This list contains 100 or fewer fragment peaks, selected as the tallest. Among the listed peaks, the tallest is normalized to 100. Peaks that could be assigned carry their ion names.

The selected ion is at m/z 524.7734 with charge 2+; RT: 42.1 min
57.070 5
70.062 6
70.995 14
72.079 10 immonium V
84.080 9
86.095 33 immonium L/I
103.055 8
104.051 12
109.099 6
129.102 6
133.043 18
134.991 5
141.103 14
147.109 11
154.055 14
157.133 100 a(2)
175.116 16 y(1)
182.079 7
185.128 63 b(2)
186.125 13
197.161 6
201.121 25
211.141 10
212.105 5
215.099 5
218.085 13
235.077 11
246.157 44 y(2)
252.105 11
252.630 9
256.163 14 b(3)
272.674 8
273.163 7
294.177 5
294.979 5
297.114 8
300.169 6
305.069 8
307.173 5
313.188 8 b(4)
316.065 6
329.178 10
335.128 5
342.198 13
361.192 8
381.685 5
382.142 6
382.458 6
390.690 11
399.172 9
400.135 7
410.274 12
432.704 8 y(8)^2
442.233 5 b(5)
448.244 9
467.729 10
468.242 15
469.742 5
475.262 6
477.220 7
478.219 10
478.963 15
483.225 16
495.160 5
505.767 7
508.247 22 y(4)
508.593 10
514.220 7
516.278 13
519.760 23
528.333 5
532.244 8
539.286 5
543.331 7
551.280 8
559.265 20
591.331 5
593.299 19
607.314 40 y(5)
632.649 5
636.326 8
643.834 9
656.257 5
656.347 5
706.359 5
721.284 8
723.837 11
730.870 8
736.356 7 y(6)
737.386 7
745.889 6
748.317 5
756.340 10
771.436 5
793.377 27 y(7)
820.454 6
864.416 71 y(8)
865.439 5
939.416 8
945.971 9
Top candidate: AIAGEVFDAR 0.99
Precursor error: -2.5 ppm; Cleavages seen: 7 of 9; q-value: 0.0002

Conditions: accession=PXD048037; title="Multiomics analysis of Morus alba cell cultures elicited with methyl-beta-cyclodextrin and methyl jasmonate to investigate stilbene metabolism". The specimen is from Morus alba. Experimental condition: material: suspension culture cells; extract: total protein, phenol extraction, tryptic digest. Peptides were produced with trypsin as the protease. Tandem mass spectra were obtained on 6550 iFunnel Q-TOF LC/MS by means of CID fragmentation.